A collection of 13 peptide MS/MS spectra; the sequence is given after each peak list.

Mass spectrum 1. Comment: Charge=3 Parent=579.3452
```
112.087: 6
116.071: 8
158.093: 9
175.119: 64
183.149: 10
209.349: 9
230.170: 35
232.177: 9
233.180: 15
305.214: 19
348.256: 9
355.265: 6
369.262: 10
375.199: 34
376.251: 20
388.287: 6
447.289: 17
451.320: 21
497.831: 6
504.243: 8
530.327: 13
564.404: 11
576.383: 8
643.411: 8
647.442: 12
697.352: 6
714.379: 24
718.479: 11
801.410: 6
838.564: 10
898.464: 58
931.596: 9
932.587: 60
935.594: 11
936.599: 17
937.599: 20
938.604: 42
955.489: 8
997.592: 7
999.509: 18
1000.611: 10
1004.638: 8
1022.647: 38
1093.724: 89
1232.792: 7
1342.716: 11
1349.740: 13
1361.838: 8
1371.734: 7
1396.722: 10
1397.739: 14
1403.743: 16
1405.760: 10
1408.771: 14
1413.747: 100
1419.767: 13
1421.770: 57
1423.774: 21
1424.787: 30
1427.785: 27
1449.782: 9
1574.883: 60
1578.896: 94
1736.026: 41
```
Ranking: {"[TMTpro]-K[TMTpro]TPSPIEAER": "99%"}
Mods: a TMTpro tag on the N-terminus and a TMTpro tag on K1 | Error: +0.7 ppm | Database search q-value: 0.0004 | Precursor neutral mass: 1735.014 Da
Annotated peaks: y1 = 175.119 | y3 = 375.199 | y4 = 504.243 | y6 = 714.379 | y7 = 801.410 | y8 = 898.464 | y9 = 999.509 | b1(2+) = 369.262 | b2 = 838.564 | b4 = 1022.647 | b6 = 1232.792 | b7 = 1361.838 | y1-NH3 = 158.093 | y6-NH3 = 697.352 | b4-H2O = 1004.638 | precursor = 1736.026 | immonium R-NH3 = 112.087 | tag ion = 305.214

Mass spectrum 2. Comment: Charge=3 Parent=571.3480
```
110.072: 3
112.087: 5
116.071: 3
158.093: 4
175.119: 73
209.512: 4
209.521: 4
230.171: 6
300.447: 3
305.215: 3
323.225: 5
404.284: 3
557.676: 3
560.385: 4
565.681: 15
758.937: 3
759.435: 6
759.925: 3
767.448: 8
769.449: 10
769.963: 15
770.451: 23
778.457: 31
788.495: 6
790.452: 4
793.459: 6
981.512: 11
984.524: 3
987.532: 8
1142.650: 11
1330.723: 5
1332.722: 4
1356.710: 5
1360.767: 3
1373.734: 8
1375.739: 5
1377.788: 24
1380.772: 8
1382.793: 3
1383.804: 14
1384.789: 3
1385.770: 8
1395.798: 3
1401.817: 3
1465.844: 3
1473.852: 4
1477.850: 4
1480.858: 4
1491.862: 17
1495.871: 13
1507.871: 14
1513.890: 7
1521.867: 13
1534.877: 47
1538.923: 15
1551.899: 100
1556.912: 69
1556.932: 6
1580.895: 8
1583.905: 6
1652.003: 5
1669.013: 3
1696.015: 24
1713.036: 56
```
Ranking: {"[TMTpro]-VRVETTK[TMTpro]DR": "90%"}
Mods: a TMTpro tag on the N-terminus and a TMTpro tag on K7 | Error: -0.9 ppm | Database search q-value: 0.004 | Precursor neutral mass: 1711.022 Da
Annotated peaks: y1 = 175.119 | b1 = 404.284 | b2 = 560.385 | b4 = 788.495 | y1-NH3 = 158.093 | immonium R-NH3 = 112.087 | tag ion = 305.215

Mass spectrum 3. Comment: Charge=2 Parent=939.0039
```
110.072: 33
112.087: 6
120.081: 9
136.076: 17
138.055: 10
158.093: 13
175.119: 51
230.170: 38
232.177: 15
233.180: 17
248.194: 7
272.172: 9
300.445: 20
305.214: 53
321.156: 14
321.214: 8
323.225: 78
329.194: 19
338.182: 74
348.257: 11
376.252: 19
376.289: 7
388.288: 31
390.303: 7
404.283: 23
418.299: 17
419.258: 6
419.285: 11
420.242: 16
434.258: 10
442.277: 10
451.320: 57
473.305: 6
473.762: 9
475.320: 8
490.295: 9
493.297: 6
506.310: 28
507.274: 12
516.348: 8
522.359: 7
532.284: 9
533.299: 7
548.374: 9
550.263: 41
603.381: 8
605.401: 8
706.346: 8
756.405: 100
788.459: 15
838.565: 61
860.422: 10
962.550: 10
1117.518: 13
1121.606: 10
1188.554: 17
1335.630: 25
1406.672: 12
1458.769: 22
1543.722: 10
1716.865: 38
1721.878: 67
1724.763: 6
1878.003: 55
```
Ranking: {"[TMTpro]-DSVTISVDGVVYYR": "90%"}
Mods: a TMTpro tag on the N-terminus | Error: +1.6 ppm | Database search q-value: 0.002 | Precursor neutral mass: 1875.993 Da
Annotated peaks: y1 = 175.119 | y2 = 338.182 | y6 = 756.405 | b1 = 420.242 | b2 = 507.274 | b8 = 1121.606 | y1-NH3 = 158.093 | y2-NH3 = 321.156 | immonium R-NH3 = 112.087 | immonium Y = 136.076 | tag ion = 305.214

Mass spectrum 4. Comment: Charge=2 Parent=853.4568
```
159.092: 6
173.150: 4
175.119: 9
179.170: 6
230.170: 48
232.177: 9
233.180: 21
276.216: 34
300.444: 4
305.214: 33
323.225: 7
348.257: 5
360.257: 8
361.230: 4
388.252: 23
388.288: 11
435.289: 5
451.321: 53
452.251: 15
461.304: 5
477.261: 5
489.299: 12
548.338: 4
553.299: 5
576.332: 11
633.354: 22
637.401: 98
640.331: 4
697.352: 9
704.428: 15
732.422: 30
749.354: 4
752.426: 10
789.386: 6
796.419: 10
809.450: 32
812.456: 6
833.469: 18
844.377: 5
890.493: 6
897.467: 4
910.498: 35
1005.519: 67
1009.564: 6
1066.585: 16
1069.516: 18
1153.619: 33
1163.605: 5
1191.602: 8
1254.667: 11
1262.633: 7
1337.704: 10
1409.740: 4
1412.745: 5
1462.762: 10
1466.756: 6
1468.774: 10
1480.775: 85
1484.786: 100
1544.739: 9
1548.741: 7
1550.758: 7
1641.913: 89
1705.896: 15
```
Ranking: {"[TMTpro]-M[Oxidation]TSGVTGDWK[TMTpro]": "99%"}
Mods: a TMTpro tag on the N-terminus, oxidation on M1 and a TMTpro tag on K10 | Error: -0.7 ppm | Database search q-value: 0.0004 | Precursor neutral mass: 1704.899 Da
Annotated peaks: y1 = 451.321 | y2 = 637.401 | y3 = 752.426 | y4 = 809.450 | y5 = 910.498 | y6 = 1009.564 | y7 = 1066.585 | y8 = 1153.619 | y9 = 1254.667 | b1 = 452.251 | b2 = 553.299 | b3 = 640.331 | b4 = 697.352 | b5 = 796.419 | b6 = 897.467 | b8 = 1069.516 | b2-CH4SO = 489.299 | b3-CH4SO = 576.332 | b4-CH4SO = 633.354 | b5-CH4SO = 732.422 | b6-CH4SO = 833.469 | b7-CH4SO = 890.493 | b8-CH4SO = 1005.519 | b9-CH4SO = 1191.602 | immonium W = 159.092 | tag ion = 305.214

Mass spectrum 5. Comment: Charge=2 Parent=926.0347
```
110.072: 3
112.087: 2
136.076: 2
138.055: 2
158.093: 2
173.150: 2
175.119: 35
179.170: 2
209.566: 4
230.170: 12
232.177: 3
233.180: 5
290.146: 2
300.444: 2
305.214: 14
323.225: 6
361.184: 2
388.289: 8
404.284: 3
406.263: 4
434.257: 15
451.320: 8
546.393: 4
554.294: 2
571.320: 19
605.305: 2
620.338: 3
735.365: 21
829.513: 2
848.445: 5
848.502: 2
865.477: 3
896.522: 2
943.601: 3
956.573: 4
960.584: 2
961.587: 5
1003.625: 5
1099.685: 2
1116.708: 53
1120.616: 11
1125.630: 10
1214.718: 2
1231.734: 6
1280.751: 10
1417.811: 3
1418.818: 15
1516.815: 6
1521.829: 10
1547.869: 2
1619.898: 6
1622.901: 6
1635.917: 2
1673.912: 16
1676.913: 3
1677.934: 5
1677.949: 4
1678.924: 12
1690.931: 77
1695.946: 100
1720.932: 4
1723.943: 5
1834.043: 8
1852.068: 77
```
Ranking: {"[TMTpro]-EWDLK[TMTpro]PIADR": "99%"}
Mods: a TMTpro tag on the N-terminus and a TMTpro tag on K5 | Error: +0.1 ppm | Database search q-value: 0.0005 | Precursor neutral mass: 1850.055 Da
Annotated peaks: y1 = 175.119 | y2 = 290.146 | y3 = 361.184 | y5 = 571.320 | y6 = 1003.625 | y7 = 1116.708 | y8 = 1231.734 | y9 = 1417.811 | b1 = 434.257 | b2 = 620.338 | b3 = 735.365 | b4 = 848.445 | b5 = 1280.751 | y1-NH3 = 158.093 | y5-NH3 = 554.294 | y7-NH3 = 1099.685 | y8-NH3 = 1214.718 | a1 = 406.263 | immonium R-NH3 = 112.087 | tag ion = 305.214

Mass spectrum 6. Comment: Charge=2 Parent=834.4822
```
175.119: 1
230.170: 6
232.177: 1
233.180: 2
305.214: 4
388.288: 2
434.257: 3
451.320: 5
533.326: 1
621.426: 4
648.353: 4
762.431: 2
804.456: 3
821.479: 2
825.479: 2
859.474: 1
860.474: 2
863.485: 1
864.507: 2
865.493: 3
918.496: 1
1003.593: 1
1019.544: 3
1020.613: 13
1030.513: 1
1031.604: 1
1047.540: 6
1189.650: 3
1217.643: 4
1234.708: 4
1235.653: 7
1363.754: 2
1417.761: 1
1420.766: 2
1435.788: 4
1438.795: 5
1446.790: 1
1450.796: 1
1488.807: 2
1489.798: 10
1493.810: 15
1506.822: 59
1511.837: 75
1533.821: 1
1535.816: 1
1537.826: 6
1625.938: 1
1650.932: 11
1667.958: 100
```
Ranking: {"[TMTpro]-EVDRNEGLK[TMTpro]": "90%"}
Mods: a TMTpro tag on the N-terminus and a TMTpro tag on K9 | Error: -0.0 ppm | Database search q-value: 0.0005 | Precursor neutral mass: 1666.950 Da
Annotated peaks: y1 = 451.320 | y3 = 621.426 | y5 = 864.507 | y6 = 1020.613 | y8 = 1234.708 | b1 = 434.257 | b2 = 533.326 | b3 = 648.353 | b4 = 804.456 | b5 = 918.496 | b6 = 1047.540 | b8 = 1217.643 | y6-NH3 = 1003.593 | b6-NH3 = 1030.513 | a6 = 1019.544 | a8 = 1189.650 | precursor-H2O(2+) = 825.479 | precursor = 1667.958 | tag ion = 305.214

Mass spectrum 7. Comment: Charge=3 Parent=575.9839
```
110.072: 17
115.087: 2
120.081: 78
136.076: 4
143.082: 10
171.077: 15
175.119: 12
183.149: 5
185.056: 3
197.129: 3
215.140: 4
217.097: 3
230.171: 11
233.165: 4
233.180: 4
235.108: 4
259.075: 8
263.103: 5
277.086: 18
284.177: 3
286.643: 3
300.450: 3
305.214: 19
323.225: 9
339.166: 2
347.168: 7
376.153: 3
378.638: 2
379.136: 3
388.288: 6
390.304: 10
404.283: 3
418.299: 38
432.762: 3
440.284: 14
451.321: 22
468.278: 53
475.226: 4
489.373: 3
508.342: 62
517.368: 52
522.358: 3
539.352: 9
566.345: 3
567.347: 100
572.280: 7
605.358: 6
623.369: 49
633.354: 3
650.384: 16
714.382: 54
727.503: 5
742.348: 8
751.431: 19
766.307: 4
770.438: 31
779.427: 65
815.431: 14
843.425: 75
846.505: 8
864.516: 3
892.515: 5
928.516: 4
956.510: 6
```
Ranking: {"[TMTpro]-YVM[Oxidation]ELFDGK[TMTpro]": "99%"}
Mods: a TMTpro tag on the N-terminus, oxidation on M3 and a TMTpro tag on K9 | Error: -0.3 ppm | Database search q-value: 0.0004 | Precursor neutral mass: 1724.930 Da
Annotated peaks: y1 = 451.321 | y2 = 508.342 | y3 = 623.369 | y4 = 770.438 | b1 = 468.278 | b2 = 567.347 | b3 = 714.382 | b4 = 843.425 | b5 = 956.510 | y3-H2O = 605.358 | b3-CH4SO = 650.384 | b4-CH4SO = 779.427 | b5-CH4SO = 892.515 | a1 = 440.284 | a2 = 539.352 | a4 = 815.431 | a5 = 928.516 | FD-CO internal = 235.108 | M[Oxidation]E-H2O internal = 259.075 | FD internal = 263.103 | M[Oxidation]E internal = 277.086 | VM[Oxidation]E internal = 376.153 | immonium F = 120.081 | immonium Y = 136.076 | tag ion = 305.214

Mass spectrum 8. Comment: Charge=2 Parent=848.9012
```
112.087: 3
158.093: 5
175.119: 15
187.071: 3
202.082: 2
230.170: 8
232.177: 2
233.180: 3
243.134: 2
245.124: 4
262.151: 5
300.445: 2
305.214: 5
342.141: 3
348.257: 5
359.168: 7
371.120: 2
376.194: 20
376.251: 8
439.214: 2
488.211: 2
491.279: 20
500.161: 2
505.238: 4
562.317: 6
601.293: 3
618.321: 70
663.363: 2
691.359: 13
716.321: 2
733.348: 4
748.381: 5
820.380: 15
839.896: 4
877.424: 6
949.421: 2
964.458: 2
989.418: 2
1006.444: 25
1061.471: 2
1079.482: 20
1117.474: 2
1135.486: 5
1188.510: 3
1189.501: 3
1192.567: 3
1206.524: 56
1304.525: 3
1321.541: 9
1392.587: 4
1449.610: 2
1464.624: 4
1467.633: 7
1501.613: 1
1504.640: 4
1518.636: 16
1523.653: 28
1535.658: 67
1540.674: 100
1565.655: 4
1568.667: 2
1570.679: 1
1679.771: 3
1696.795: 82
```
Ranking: {"[TMTpro]-ADAEGESDLENSR": "99%"}
Mods: a TMTpro tag on the N-terminus | Error: +0.4 ppm | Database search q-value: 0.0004 | Precursor neutral mass: 1695.788 Da
Annotated peaks: y1 = 175.119 | y2 = 262.151 | y3 = 376.194 | y4 = 505.238 | y5 = 618.321 | y6 = 733.348 | y7 = 820.380 | y8 = 949.421 | y9 = 1006.444 | y10 = 1135.486 | y11 = 1206.524 | y12 = 1321.541 | b1 = 376.251 | b2 = 491.279 | b3 = 562.317 | b4 = 691.359 | b5 = 748.381 | b6 = 877.424 | b7 = 964.458 | b8 = 1079.482 | b9 = 1192.567 | y1-NH3 = 158.093 | y2-NH3 = 245.124 | y3-NH3 = 359.168 | y4-NH3 = 488.211 | y5-NH3 = 601.293 | y6-NH3 = 716.321 | y9-NH3 = 989.418 | y10-H2O = 1117.474 | y11-H2O = 1188.510 | y11-NH3 = 1189.501 | y12-NH3 = 1304.525 | b8-H2O = 1061.471 | a1 = 348.257 | a4 = 663.363 | precursor-H2O(2+) = 839.896 | precursor = 1696.795 | DA internal = 187.071 | NS internal = 202.082 | LE internal = 243.134 | immonium R-NH3 = 112.087 | tag ion = 305.214

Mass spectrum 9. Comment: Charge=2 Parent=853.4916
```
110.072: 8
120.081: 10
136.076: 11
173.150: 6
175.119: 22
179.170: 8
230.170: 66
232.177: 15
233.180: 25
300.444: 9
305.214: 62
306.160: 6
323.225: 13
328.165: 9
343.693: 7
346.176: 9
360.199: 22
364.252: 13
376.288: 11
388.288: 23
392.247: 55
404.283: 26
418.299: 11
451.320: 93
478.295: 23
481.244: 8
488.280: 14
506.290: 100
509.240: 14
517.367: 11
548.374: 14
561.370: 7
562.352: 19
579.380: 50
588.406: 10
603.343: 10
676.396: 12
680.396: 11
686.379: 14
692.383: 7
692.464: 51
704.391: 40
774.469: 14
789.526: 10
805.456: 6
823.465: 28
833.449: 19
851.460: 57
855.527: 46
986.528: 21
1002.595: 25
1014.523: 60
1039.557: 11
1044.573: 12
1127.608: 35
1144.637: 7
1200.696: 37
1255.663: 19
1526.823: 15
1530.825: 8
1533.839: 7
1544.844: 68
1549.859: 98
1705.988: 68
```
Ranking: {"[TMTpro]-SNPTFYLQK[TMTpro]": "99%"}
Mods: a TMTpro tag on the N-terminus and a TMTpro tag on K9 | Error: -0.6 ppm | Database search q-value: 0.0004 | Precursor neutral mass: 1704.969 Da
Annotated peaks: y1 = 451.320 | y2 = 579.380 | y3 = 692.464 | y4 = 855.527 | y5 = 1002.595 | y7 = 1200.696 | b1 = 392.247 | b2 = 506.290 | b3 = 603.343 | b4 = 704.391 | b5 = 851.460 | b6 = 1014.523 | b7 = 1127.608 | b8 = 1255.663 | y2-H2O = 561.370 | y2-NH3 = 562.352 | b2-H2O = 488.280 | b4-H2O = 686.379 | b5-H2O = 833.449 | a1 = 364.252 | a2 = 478.295 | a4 = 676.396 | a5 = 823.465 | a6 = 986.528 | precursor = 1705.988 | PTF-H2O internal = 328.165 | PTF internal = 346.176 | PTFY internal = 509.240 | immonium F = 120.081 | immonium Y = 136.076 | tag ion = 305.214

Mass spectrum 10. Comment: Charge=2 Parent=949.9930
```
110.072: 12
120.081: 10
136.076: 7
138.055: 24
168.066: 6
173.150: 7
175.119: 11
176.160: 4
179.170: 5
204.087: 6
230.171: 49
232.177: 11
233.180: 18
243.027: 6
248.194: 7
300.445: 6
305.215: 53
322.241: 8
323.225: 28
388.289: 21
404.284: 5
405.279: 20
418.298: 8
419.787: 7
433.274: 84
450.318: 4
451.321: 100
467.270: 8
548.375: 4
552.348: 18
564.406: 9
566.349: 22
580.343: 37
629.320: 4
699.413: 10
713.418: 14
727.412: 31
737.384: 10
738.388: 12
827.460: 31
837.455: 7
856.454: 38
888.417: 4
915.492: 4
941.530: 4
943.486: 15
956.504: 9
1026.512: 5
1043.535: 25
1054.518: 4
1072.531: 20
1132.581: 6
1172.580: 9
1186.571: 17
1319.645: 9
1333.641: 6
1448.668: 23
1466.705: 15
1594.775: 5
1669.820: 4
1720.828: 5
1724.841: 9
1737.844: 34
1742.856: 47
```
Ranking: {"[TMTpro]-QFFESENFDK[TMTpro]": "99%"}
Mods: a TMTpro tag on the N-terminus and a TMTpro tag on K10 | Error: +0.4 ppm | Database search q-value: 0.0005 | Precursor neutral mass: 1897.971 Da
Annotated peaks: y1 = 451.321 | y2 = 566.349 | y3 = 713.418 | y4 = 827.460 | y5 = 956.504 | y6 = 1043.535 | y7 = 1172.580 | y8 = 1319.645 | y9 = 1466.705 | b1 = 433.274 | b2 = 580.343 | b3 = 727.412 | b4 = 856.454 | b5 = 943.486 | b6 = 1072.531 | b7 = 1186.571 | b8 = 1333.641 | b9 = 1448.668 | y6-NH3 = 1026.512 | b6-H2O = 1054.518 | a1 = 405.279 | a2 = 552.348 | a3 = 699.413 | a5 = 915.492 | immonium F = 120.081 | tag ion = 305.215

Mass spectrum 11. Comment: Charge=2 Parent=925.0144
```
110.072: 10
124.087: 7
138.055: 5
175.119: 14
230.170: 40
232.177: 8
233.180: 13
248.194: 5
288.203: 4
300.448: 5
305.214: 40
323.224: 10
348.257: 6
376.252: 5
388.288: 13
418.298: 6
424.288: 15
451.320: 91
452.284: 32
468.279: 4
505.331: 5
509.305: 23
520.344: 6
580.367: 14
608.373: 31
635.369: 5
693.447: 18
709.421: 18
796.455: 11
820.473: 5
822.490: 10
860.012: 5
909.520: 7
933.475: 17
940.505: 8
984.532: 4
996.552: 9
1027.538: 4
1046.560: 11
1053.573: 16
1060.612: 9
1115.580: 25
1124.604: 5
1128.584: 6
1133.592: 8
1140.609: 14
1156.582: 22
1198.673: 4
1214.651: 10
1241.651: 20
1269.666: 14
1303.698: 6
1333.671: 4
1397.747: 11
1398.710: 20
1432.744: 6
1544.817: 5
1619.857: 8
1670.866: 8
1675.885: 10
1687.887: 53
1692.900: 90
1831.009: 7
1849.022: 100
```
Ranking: {"[TMTpro]-FGVTSGSSELEK[TMTpro]": "99%"}
Mods: a TMTpro tag on the N-terminus and a TMTpro tag on K12 | Error: +0.9 ppm | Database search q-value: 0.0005 | Precursor neutral mass: 1848.014 Da
Annotated peaks: y1 = 451.320 | y2 = 580.367 | y3 = 693.447 | y4 = 822.490 | y5 = 909.520 | y6 = 996.552 | y7 = 1053.573 | y8 = 1140.609 | y9 = 1241.651 | y11 = 1397.747 | b1 = 452.284 | b2 = 509.305 | b3 = 608.373 | b4 = 709.421 | b5 = 796.455 | b7 = 940.505 | b8 = 1027.538 | b9 = 1156.582 | b10 = 1269.666 | b11 = 1398.710 | a1 = 424.288 | a9 = 1128.584 | precursor = 1849.022 | tag ion = 305.214

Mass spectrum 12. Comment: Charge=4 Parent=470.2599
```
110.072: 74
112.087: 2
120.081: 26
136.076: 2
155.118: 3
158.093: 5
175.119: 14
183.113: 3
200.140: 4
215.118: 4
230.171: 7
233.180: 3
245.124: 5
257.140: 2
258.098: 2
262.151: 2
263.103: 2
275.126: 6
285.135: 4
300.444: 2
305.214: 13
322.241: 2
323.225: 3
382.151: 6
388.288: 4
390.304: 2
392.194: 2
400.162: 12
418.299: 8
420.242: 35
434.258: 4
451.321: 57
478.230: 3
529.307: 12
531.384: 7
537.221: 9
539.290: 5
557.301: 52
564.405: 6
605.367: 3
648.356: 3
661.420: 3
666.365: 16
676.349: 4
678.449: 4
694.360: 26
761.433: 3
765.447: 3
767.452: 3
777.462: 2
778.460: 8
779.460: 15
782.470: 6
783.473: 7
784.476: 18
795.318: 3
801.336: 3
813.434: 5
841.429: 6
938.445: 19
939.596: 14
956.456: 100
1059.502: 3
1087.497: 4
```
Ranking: {"[TMTpro]-DHHFDMINIK[TMTpro]": "99%"}
Mods: a TMTpro tag on the N-terminus and a TMTpro tag on K10 | Error: -0.5 ppm | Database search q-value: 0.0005 | Precursor neutral mass: 1877.010 Da
Annotated peaks: y1 = 451.321 | y2 = 564.405 | y3 = 678.449 | b1 = 420.242 | b2 = 557.301 | b3 = 694.360 | b4 = 841.429 | b5 = 956.456 | b6 = 1087.497 | y3-NH3 = 661.420 | b2-H2O = 539.290 | b3-H2O = 676.349 | b5-H2O = 938.445 | a2 = 529.307 | a3 = 666.365 | a4 = 813.434 | a6 = 1059.502 | HF-CO internal = 257.140 | FD internal = 263.103 | HH internal = 275.126 | HF internal = 285.135 | HFD internal = 400.162 | HHFD internal = 537.221 | immonium H = 110.072 | immonium F = 120.081 | tag ion = 305.214

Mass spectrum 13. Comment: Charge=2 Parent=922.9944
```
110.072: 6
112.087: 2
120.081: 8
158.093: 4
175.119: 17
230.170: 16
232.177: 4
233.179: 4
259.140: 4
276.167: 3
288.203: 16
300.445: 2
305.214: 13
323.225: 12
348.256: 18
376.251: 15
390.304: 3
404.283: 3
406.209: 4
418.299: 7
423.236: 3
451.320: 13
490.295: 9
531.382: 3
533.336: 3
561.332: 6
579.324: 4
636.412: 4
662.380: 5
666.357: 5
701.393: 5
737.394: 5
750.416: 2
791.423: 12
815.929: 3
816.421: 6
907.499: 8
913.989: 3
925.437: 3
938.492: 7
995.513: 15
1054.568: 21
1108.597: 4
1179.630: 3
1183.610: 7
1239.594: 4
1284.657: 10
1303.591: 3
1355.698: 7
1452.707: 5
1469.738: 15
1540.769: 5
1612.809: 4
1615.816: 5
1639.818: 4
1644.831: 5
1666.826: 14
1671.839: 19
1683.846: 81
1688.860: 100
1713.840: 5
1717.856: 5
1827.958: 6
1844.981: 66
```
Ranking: {"[TMTpro]-ANATEFGLASGVFTR": "99%"}
Mods: a TMTpro tag on the N-terminus | Error: -0.6 ppm | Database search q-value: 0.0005 | Precursor neutral mass: 1843.974 Da
Annotated peaks: y1 = 175.119 | y2 = 276.167 | y3 = 423.236 | y5 = 579.324 | y6 = 666.357 | y7 = 737.394 | y9 = 907.499 | y10 = 1054.568 | y11 = 1183.610 | y12 = 1284.657 | y13 = 1355.698 | y14 = 1469.738 | b1 = 376.251 | b2 = 490.295 | b3 = 561.332 | b4 = 662.380 | b5 = 791.423 | b6 = 938.492 | b7 = 995.513 | b8 = 1108.597 | b9 = 1179.630 | y1-NH3 = 158.093 | y2-NH3 = 259.140 | y3-NH3 = 406.209 | y14-NH3 = 1452.707 | a1 = 348.256 | a3 = 533.336 | precursor-H2O(2+) = 913.989 | precursor = 1844.981 | immonium R-NH3 = 112.087 | immonium F = 120.081 | tag ion = 305.214

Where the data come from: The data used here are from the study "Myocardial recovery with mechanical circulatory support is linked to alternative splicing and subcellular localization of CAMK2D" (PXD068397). Species sampled: Homo sapiens. Digestion was done with trypsin. Spectrometer: Q Exactive HF-X. The peak lists were processed by MaxQuant, which moves fragments of known charge to their 1+ m/z.